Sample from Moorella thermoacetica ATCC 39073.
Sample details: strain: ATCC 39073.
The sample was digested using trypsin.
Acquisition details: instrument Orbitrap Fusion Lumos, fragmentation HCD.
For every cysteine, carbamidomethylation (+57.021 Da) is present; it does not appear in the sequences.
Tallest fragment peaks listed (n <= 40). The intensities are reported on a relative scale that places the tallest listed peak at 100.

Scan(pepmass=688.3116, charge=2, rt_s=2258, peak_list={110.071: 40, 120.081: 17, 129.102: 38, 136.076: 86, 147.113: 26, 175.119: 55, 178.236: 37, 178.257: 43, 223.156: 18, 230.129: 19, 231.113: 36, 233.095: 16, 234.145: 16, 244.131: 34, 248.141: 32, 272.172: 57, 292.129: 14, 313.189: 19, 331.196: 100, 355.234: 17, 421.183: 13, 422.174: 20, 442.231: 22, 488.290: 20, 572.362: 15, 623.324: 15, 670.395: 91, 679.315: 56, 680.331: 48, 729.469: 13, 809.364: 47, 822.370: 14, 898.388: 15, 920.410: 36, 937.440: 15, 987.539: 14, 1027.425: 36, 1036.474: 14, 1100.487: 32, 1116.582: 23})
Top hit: QFYQEGYEPSK
Confidence: firm
PTMs: none
Calculated monoisotopic mass: 1374.6092 Da
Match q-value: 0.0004
Protein match: DUF3368 domain-containing protein (Moth_0319, Q2RLN6)
Taxon: Moorella thermoacetica
Neutral mass: 1374.609 Da
Peak labels: 120.081 [imm(F)] | 129.102 [y1-H2O] | 136.076 [imm(Y)] | 147.113 [y1] | 234.145 [y2] | 248.141 [a2] | 292.129 [internal YQ] | 313.189 [y3-H2O] | 331.196 [y3] | 421.183 [b3-H2O] | 422.174 [b3-NH3] | 442.231 [y4-H2O] | 679.315 [precursor-H2O²⁺] | 680.331 [y6] | 809.364 [y7] | 898.388 [b7-H2O] | 920.410 [y8-NH3] | 937.440 [y8] | 1027.425 [b8-H2O] | 1100.487 [y9]